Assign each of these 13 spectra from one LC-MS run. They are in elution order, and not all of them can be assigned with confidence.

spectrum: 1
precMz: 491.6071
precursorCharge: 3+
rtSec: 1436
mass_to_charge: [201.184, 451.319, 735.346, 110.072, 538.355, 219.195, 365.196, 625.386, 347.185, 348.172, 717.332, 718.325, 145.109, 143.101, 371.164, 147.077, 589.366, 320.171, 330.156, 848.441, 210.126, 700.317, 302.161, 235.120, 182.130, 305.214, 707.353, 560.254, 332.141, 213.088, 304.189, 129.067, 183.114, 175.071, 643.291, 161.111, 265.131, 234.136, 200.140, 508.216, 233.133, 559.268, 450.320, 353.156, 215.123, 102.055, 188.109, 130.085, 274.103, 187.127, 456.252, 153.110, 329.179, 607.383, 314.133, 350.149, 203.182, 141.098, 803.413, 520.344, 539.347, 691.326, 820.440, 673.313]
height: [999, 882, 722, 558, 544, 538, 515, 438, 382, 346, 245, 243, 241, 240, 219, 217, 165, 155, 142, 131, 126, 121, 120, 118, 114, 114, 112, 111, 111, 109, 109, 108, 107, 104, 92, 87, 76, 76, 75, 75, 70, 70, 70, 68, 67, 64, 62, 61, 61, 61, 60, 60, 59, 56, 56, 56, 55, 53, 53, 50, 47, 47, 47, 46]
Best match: (+304.21)-DEADLSSK(+304.21)
Estimated confidence: 0.65
Matched peaks: 102.055 immonium E, 304.189 y3-H2O 2+, 305.214 intact tag, 451.319 y1, 520.344 y2-H2O, 538.355 y2, 607.383 y3-H2O, 625.386 y3, 707.353 a4, 717.332 b4-H2O, 735.346 b4, 820.440 a5, 848.441 b5

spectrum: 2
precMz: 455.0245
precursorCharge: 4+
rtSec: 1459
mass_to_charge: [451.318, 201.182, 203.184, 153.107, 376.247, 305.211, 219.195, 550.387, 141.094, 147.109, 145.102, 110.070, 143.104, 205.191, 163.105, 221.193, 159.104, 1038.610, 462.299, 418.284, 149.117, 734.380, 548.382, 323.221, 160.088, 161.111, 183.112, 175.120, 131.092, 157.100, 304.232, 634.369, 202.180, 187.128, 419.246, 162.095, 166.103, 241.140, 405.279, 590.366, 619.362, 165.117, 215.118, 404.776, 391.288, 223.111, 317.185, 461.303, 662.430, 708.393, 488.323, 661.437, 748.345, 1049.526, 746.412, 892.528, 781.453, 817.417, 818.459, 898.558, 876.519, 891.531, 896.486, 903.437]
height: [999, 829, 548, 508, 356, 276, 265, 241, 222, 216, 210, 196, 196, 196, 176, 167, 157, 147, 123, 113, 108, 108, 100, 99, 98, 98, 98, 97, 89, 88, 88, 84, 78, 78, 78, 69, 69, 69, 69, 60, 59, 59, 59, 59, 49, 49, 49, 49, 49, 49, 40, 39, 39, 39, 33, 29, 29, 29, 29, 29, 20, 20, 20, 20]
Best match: (+304.21)-AK(+304.21)DDTQVK(+304.21)
Estimated confidence: 0.98
Molecular formula: C58[13C]21H137N20[15N]3O24 | Bonds covered: 6 of 7 | Organism: Homo sapiens
Matched peaks: 305.211 intact tag, 376.247 b1, 404.776 b2 2+, 451.318 y1, 462.299 b3 2+, 550.387 y2, 634.369 b6 2+, 876.519 y5-H2O, 1038.610 b4

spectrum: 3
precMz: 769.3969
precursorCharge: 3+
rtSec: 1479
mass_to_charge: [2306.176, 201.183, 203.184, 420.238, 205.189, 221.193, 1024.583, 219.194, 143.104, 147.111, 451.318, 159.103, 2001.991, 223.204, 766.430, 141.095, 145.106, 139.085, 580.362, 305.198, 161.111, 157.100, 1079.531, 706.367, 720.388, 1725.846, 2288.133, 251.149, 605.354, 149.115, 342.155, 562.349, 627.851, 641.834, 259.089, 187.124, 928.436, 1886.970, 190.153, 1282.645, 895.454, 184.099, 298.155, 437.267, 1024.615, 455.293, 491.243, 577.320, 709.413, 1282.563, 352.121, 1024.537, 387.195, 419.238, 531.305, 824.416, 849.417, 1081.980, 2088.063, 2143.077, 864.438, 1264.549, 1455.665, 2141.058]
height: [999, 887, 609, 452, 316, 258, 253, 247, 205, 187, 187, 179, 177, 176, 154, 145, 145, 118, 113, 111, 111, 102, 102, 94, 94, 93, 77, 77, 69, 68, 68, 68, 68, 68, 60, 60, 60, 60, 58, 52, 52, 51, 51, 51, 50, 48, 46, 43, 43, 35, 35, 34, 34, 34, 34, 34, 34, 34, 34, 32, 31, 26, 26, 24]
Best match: (+304.21)-DK(+304.21)GDEEEEGEEK(+304.21)
Estimated confidence: 0.99
Molecular formula: C75[13C]21H156N23[15N]3O38 | Bonds covered: 10 of 11 | Organism: Homo sapiens
Matched peaks: 420.238 b1, 451.318 y1, 455.293 b3 2+, 562.349 y2-H2O, 577.320 b5 2+, 580.362 y2, 605.354 int. K(+304.21)GD, 641.834 b6 2+, 706.367 b7 2+, 709.413 y3, 766.430 y4, 895.454 y5, 928.436 b11 2+, 1024.583 b4, 1886.970 y11, 2306.176 precursor

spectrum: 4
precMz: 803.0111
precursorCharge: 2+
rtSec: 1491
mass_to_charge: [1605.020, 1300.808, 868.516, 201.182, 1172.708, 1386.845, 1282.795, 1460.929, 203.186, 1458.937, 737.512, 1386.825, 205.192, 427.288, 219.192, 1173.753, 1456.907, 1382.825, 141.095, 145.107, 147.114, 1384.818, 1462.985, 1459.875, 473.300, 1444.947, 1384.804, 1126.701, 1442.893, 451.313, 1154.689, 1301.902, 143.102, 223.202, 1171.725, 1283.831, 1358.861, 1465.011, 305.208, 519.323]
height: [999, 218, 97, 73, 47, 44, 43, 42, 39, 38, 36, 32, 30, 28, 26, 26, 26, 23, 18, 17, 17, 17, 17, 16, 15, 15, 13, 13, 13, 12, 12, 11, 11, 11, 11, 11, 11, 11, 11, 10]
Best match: unassigned

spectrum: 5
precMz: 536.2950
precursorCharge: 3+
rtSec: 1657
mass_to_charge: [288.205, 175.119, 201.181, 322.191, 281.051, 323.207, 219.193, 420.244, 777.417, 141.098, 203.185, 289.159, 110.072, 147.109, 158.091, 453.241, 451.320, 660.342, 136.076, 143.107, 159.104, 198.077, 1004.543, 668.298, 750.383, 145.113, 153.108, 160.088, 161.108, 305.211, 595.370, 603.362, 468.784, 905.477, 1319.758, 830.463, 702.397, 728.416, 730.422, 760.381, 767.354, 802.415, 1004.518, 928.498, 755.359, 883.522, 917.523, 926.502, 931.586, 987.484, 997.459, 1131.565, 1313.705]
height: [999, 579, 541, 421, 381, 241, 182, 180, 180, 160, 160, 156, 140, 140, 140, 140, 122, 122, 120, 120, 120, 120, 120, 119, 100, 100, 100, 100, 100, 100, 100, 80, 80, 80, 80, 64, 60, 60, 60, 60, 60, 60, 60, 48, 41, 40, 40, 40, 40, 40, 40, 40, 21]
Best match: (+304.21)-SRNDQVVTDLR
Estimated confidence: 0.95
Molecular formula: C59[13C]7H115N22[15N]O23 | Bonds covered: 5 of 10 | Organism: Homo sapiens
Matched peaks: 158.091 y1-NH3, 175.119 y1, 288.205 y2, 305.211 intact tag, 453.241 b5 2+, 660.342 b9 2+, 777.417 b4, 905.477 b5, 1004.543 b6

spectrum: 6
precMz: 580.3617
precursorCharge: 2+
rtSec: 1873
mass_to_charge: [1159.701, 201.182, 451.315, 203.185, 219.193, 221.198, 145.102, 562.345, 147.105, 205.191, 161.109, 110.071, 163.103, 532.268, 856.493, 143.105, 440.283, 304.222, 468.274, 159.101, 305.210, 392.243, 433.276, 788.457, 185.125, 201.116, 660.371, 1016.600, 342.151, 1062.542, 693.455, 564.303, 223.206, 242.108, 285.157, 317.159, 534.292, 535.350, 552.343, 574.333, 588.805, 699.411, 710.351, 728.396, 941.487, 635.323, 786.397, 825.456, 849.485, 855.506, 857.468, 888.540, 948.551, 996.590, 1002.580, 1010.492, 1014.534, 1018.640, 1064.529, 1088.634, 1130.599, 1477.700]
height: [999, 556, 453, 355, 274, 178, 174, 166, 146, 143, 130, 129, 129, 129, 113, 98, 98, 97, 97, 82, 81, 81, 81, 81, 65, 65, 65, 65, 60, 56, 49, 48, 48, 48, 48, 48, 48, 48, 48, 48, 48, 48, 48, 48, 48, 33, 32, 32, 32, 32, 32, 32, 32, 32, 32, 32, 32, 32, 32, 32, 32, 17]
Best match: unknown

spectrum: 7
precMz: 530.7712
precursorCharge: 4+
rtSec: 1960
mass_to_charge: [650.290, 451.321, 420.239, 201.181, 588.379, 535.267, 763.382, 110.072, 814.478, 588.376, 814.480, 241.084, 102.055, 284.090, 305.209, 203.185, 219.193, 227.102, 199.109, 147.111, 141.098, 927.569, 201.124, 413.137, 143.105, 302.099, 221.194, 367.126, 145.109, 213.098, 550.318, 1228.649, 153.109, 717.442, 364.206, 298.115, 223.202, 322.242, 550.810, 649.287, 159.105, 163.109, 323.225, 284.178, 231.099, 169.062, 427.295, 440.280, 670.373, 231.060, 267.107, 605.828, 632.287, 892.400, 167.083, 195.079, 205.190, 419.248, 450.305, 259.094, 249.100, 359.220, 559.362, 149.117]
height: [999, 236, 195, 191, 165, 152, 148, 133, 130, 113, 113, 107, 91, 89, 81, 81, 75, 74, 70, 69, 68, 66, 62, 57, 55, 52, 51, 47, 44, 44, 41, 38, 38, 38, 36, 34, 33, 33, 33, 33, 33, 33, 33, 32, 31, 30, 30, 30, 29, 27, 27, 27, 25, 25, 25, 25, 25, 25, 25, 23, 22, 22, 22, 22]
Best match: (+304.21)-DDDIEEGDLPEHK(+304.21)
Estimated confidence: 0.99
Molecular formula: C76[13C]14H142N22[15N]2O34 | Bonds covered: 10 of 12 | Organism: Homo sapiens
Matched peaks: 102.055 immonium E, 110.072 immonium H, 199.109 int. PE-CO, 227.102 int. PE, 231.060 int. DD, 231.099 int. EE-CO, 241.084 int. EE-H2O, 259.094 int. EE, 284.090 int. EGD-H2O, 302.099 int. EGD, 359.220 y3 2+, 420.239 b1, 451.321 y1, 535.267 b2, 588.376 y2, 605.828 y8-H2O 2+, 632.287 b3-H2O, 650.290 b3, 763.382 b4, 814.478 y4, 927.569 y5, 1228.649 y8

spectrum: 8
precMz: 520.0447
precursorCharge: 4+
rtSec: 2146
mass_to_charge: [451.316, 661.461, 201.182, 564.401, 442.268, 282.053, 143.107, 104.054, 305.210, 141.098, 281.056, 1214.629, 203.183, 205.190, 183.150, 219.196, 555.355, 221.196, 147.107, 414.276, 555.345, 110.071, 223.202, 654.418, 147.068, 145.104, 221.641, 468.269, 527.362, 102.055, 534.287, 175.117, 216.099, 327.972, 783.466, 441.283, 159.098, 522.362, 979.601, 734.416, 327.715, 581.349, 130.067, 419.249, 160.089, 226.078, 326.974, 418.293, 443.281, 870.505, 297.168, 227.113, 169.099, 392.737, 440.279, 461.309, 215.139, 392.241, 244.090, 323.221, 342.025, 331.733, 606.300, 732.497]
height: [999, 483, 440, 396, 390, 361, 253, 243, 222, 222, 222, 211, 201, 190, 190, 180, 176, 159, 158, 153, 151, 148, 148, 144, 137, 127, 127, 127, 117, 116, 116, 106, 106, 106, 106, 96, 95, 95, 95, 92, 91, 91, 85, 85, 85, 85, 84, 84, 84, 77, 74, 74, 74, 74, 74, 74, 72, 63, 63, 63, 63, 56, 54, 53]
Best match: (+304.21)-HLVESTNEMAPLK(+304.21)
Estimated confidence: 0.99
Molecular formula: C77[13C]14H153N23[15N]2O27S | Bonds covered: 10 of 12 | Organism: Homo sapiens
Matched peaks: 102.055 immonium E, 104.054 immonium M, 110.071 immonium H, 169.099 int. AP, 216.099 int. TN, 221.641 b1 2+, 244.090 int. NE, 305.210 intact tag, 327.715 b3 2+, 392.241 b4 2+, 414.276 a1, 442.268 b1, 451.316 y1, 527.362 a2, 534.287 b7-H2O 2+, 555.355 b2, 564.401 y2, 654.418 b3, 661.461 y3, 732.497 y4, 783.466 b4, 870.505 b5, 1214.629 b8

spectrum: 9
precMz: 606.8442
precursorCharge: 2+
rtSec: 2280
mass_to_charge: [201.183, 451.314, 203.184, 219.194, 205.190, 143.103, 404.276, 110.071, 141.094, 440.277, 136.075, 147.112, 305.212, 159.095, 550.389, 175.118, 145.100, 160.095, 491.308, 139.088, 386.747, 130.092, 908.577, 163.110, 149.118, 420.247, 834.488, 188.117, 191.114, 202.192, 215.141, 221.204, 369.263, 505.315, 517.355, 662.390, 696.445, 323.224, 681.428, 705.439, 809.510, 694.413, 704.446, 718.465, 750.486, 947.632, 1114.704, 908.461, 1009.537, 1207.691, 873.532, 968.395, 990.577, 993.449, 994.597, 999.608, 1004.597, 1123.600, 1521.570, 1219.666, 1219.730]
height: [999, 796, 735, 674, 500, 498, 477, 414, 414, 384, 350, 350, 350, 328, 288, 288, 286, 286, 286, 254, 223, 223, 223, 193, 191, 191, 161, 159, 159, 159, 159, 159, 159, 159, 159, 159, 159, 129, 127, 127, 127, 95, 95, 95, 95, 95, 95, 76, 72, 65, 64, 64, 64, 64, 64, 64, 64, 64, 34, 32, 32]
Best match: not identified

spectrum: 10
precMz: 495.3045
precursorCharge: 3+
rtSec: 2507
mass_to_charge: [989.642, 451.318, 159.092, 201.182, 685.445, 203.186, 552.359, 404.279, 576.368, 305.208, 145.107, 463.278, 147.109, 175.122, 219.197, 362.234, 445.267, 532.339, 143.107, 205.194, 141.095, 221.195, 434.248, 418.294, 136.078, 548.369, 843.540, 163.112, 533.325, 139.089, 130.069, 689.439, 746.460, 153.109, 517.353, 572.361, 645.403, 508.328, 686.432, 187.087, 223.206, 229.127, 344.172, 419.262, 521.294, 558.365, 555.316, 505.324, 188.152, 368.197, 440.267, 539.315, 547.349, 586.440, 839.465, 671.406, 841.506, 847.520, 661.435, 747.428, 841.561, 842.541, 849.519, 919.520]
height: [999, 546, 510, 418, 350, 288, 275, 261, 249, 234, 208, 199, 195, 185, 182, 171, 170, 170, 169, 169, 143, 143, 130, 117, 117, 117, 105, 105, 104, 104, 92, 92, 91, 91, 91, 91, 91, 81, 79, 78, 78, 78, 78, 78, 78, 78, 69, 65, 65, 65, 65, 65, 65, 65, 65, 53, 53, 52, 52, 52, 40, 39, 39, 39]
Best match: (+304.21)-GTLIGWTK(+304.21)
Estimated confidence: 0.90
Molecular formula: C55[13C]14H114N16[15N]2O17 | Bonds covered: 7 of 7 | Organism: Homo sapiens
Matched peaks: 159.092 immonium W, 305.208 intact tag, 362.234 b1, 445.267 b2-H2O, 451.318 y1, 463.278 b2, 548.369 a3, 552.359 y2, 558.365 b3-H2O, 576.368 b3, 689.439 b4, 746.460 b5

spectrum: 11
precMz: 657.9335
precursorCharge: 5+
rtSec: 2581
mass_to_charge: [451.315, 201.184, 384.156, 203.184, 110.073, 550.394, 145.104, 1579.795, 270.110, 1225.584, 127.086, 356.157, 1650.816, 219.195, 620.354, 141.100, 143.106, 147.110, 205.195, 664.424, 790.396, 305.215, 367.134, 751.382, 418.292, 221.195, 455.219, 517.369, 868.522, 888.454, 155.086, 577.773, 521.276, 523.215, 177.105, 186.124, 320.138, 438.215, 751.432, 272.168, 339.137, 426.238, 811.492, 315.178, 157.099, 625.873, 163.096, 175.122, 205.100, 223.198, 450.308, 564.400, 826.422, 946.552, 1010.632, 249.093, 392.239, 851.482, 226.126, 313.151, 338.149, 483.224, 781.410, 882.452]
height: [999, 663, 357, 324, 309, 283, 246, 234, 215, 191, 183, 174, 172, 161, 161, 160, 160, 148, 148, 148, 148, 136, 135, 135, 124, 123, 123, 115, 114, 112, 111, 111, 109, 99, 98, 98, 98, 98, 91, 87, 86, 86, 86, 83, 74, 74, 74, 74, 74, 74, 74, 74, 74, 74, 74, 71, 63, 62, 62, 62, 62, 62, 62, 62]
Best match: unknown

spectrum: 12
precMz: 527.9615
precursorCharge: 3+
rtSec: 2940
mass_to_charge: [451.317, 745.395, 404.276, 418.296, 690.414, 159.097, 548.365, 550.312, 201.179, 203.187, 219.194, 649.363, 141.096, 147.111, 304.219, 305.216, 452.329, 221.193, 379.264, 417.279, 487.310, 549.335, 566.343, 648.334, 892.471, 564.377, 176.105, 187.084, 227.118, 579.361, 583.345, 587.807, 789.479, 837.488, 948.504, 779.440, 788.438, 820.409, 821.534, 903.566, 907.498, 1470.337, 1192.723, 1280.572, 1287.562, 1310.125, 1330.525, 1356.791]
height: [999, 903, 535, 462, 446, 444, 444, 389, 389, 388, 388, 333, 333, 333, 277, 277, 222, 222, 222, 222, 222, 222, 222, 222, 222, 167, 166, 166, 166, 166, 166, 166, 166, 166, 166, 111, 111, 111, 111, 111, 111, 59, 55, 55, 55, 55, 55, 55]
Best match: (+304.21)-VTGQFPWSSLR
Estimated confidence: 0.55
Matched peaks: 404.276 b1, 487.310 b2-H2O, 648.334 y5, 690.414 b4, 745.395 y6, 837.488 b5, 892.471 y7

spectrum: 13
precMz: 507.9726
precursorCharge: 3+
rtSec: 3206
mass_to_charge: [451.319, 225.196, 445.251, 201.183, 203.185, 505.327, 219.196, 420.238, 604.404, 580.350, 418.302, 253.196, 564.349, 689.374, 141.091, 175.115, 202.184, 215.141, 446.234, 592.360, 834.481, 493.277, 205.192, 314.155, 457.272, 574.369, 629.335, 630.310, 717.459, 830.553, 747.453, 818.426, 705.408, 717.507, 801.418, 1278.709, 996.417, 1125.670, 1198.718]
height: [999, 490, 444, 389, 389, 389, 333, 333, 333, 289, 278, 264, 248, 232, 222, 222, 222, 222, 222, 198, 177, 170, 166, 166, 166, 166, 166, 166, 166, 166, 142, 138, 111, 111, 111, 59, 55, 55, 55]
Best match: unknown

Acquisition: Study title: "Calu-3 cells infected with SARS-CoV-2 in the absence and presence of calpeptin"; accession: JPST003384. The biological source of the sample is Homo sapiens. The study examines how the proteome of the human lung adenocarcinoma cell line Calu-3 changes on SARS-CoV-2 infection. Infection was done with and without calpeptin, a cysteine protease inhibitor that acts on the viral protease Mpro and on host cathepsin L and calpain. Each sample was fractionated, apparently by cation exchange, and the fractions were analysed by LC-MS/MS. Sample conditions: strain: Calu-3; material: cells. Protease: trypsin. The instrument used was TripleTOF 5600.